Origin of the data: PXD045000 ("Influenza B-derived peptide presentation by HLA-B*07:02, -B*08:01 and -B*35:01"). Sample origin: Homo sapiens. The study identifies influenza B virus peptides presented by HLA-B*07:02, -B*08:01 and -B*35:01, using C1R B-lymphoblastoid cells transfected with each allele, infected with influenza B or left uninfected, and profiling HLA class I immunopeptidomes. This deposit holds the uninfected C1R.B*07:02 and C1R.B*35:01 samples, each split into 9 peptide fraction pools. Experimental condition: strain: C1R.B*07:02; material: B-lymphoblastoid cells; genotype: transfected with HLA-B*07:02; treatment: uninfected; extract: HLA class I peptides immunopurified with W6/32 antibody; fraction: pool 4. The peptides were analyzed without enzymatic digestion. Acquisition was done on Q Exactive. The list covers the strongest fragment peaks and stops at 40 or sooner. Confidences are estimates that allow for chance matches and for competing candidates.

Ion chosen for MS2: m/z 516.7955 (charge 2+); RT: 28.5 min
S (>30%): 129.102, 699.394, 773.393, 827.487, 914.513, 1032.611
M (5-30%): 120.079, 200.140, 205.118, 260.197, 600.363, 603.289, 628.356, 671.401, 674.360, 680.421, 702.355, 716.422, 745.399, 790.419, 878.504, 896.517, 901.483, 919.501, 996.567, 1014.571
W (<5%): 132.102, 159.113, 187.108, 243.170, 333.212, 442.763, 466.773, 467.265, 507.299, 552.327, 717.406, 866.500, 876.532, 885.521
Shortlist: {"GPRYEVAKL": 0.99}
Mods: none
Intensity explained: 32%
Backbone bonds with an ion: 5 of 8
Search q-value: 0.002
From protein: WASH complex subunit 5 (WASHC5, Q12768)
Protein positions: 668-676
Taxon: Homo sapiens
Assigned peaks:
* 132.102 = y1+
* 260.197 = y2+
* 878.504 = y7+
* 603.289 = b5+
* 702.355 = b6+
* 773.393 = b7+
* 901.483 = b8+
* 243.170 = y2-NH3+
* 674.360 = a6+
* 745.399 = a7+